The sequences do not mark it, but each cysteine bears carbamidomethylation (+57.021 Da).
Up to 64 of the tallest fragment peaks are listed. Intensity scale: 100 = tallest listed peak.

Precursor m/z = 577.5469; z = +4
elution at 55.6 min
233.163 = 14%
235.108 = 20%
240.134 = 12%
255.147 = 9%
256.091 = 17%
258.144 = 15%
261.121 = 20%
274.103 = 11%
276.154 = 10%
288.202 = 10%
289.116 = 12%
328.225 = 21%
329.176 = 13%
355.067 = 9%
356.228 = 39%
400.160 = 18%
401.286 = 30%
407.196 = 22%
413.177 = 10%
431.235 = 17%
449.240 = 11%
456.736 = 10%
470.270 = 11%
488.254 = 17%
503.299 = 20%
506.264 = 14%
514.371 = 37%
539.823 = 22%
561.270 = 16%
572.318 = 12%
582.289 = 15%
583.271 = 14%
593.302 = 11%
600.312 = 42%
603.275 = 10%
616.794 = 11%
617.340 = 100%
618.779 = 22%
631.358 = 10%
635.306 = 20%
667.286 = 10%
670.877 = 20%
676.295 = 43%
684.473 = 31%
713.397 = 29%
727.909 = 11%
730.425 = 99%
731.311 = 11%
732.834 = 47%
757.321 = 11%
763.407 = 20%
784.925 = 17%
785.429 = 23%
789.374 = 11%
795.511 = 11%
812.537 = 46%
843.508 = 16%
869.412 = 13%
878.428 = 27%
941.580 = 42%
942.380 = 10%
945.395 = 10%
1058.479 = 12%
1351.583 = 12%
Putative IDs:
1. KGAVFNLLLDDGWDKEVMEK, 99%
PTMs: none | Mass error: -1.4 ppm | Explained intensity: 50% | Backbone bonds with an ion: 14 of 19 | Neutral mass: 2306.158 Da | Residues whose order the peaks leave open: K1-V4, G12-W13, E19-K20
Peak assignments:
233.163 = 14% <none>
235.108 = 20% <none>
240.134 = 12% <b(3)-NH3>
255.147 = 9% <none>
256.091 = 17% <none>
258.144 = 15% <y(2)-H2O>
261.121 = 20% <none>
274.103 = 11% <none>
276.154 = 10% <y(2)>
288.202 = 10% <none>
289.116 = 12% <none>
328.225 = 21% <none>
329.176 = 13% <none>
355.067 = 9% <none>
356.228 = 39% <b(4)>
400.160 = 18% <none>
401.286 = 30% <none>
407.196 = 22% <y(3)>
413.177 = 10% <none>
431.235 = 17% <none>
449.240 = 11% <none>
456.736 = 10% <none>
470.270 = 11% <none>
488.254 = 17% <y(4)-H2O>
503.299 = 20% <b(5)>
506.264 = 14% <y(4)>
514.371 = 37% <none>
539.823 = 22% <none>
561.270 = 16% <y(9)(2+)>
572.318 = 12% <none>
582.289 = 15% <none>
583.271 = 14% <none>
593.302 = 11% <none>
600.312 = 42% <b(6)-NH3>
603.275 = 10% <none>
616.794 = 11% <none>
617.340 = 100% <b(6)>
618.779 = 22% <y(10)(2+)>
631.358 = 10% <none>
635.306 = 20% <y(5)>
667.286 = 10% <y(11)-H2O(2+)>
670.877 = 20% <none>
676.295 = 43% <y(11)(2+)>
684.473 = 31% <none>
713.397 = 29% <b(7)-NH3>
727.909 = 11% <none>
730.425 = 99% <b(7)>
731.311 = 11% <none>
732.834 = 47% <y(12)(2+)>
757.321 = 11% <none>
763.407 = 20% <y(6)>
784.925 = 17% <none>
785.429 = 23% <none>
789.374 = 11% <y(13)(2+)>
795.511 = 11% <none>
812.537 = 46% <none>
843.508 = 16% <b(8)>
869.412 = 13% <none>
878.428 = 27% <y(7)>
941.580 = 42% <none>
942.380 = 10% <none>
945.395 = 10% <none>
1058.479 = 12% <none>
1351.583 = 12% <y(11)>
Probably co-isolated: GTDIFDHEQGLILLR (3+), giving 274.103: b(3) | 288.202: y(2) | 401.286: y(3) | 514.371: y(4) | 684.473: y(6) | 812.537: y(7) | 941.580: y(8)

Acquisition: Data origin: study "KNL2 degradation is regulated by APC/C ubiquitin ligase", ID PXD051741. The sample was prepared from Arabidopsis thaliana. Conditions of this sample: extract: IgG bead affinity purification, in-gel tryptic digest. Protein digestion was performed with trypsin. Spectrometer: maXis.